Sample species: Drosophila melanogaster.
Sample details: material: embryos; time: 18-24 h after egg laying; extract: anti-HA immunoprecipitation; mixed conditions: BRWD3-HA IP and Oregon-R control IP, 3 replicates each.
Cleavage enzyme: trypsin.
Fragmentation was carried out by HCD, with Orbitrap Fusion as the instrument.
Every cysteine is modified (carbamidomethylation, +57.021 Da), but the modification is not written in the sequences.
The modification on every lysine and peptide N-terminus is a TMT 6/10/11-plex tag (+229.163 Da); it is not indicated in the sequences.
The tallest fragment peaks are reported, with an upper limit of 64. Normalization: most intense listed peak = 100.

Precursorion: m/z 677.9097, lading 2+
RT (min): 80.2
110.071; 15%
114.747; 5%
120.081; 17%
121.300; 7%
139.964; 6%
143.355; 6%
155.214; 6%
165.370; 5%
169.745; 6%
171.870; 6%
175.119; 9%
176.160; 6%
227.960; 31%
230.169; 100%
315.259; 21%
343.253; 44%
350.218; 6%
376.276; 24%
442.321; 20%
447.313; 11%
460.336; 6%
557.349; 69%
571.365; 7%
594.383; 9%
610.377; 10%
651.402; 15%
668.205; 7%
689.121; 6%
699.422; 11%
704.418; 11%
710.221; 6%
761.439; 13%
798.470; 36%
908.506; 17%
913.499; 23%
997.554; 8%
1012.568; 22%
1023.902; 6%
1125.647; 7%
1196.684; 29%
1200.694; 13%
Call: LVDFGFAK, probability 0.95
Molecular formula: C60[13C]8H105N11[15N]2O15 | Theoretical neutral mass: 1353.8062 Da | Error: -1.0 ppm | Cleavages seen: 7 of 7 | Order not fixed by the main ion series: none
Ion assignments:
230.169: tag ion
557.349: b3
343.253: b1
798.470: y5
376.276: y1
913.499: y6
1012.568: y7
315.259: a1
442.321: b2
908.506: b6
120.081: imm(F)
651.402: y4
761.439: b5
447.313: y2
704.418: b4
594.383: y3